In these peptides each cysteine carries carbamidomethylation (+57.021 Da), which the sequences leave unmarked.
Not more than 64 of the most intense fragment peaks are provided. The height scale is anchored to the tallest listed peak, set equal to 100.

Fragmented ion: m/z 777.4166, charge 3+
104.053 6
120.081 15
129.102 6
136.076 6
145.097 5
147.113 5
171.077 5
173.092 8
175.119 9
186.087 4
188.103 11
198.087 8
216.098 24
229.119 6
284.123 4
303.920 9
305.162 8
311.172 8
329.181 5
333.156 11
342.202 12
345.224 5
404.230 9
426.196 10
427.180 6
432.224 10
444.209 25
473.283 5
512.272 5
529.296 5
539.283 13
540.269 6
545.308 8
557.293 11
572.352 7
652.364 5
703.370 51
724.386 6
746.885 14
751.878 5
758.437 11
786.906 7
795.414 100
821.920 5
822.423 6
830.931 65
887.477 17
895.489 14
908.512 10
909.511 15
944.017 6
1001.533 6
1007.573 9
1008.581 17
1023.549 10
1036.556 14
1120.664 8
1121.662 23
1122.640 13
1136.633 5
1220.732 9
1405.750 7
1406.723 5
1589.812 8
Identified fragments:
y14++	795.414
y15++	830.931
y12++	703.370
b4+	444.209
b2+	216.098
y16++	887.477
y13++	746.885
y7+	895.489
b5-H2O+	539.283
int(LDL)	342.202
b5+	557.293
y6+	758.437
a2+	188.103
b4-H2O+	426.196
y8+	1023.549
y1+	175.119
b3-H2O+	311.172
y14+	1589.812
b2-H2O+	198.087
b15++	786.906
y5+	572.352
b4-NH3+	427.180
int(LD)	229.119
y18++	1001.533
y15-NH3++	822.423
y17++	944.017
b7-NH3+	724.386
b5-NH3+	540.269
b6-H2O+	652.364
y15-H2O++	821.920
a5+	529.296
b3+	329.181
y3+	345.224
y4+	473.283
int(PAD)	284.123
int(QG)	186.087
Match: NTLDLIAPSPADVQHWVQGLR
Estimated probability: 0.99
Mods: none
Molecular formula: C104H164N30O31
Error: +4.3 ppm
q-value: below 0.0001
Neutral mass: 2329.228 Da
Order not fixed by the main ion series: N1-T2, P10-V13, G19-L20

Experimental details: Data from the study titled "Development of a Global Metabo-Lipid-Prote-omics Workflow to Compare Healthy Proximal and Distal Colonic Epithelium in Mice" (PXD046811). This sample is of Mus musculus origin. MTBE/MeOH/NH4Cl extraction; protein pellet lysed in urea, reduced, alkylated, trypsin digested, C18 desalted; nanoLC Q Exactive HF-X, DDA, positive mode. Sample conditions: genotype: wild type; health: healthy. The enzyme used for digestion was trypsin. Acquisition: HCD on Q Exactive HF-X.